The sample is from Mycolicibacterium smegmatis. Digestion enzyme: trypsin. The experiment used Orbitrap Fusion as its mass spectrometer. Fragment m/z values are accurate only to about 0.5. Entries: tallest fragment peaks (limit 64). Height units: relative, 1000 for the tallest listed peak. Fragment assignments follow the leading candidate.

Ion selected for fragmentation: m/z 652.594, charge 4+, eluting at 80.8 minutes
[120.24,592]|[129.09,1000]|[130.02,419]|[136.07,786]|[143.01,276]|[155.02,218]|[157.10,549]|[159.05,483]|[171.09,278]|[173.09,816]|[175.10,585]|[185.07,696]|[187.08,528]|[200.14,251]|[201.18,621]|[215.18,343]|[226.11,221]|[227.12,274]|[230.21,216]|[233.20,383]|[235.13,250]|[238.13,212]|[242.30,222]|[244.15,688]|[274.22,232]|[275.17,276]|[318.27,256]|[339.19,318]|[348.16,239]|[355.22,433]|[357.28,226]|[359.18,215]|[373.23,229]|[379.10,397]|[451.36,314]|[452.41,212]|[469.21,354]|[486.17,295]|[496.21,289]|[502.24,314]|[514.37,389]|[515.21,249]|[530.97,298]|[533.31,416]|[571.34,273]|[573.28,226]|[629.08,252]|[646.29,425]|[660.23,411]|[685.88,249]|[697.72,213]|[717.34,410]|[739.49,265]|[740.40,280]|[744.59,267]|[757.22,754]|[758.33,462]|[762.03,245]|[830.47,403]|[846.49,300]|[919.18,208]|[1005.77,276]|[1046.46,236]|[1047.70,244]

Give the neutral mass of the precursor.
First m/z − 1.00728, then × 4: 2606.347 Da.

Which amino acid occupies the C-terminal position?
Lysine, K.

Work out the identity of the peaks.
129.09,y1-H2O
136.07,immonium Y
157.10,a2
185.07,b2
187.08,y3 2+
226.11,y2-H2O
227.12,y2-NH3
244.15,y2
359.18,b7 2+
373.23,y3
379.10,y7 2+
451.36,b9 2+
502.24,y4
573.28,y5
660.23,y6
717.34,b7
757.22,y7
758.33,y7 isotope
830.47,b8
1046.46,y10

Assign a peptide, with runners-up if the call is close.
AIKPSYGLAEATLFVSTTPSAEEPK
How sure: 99%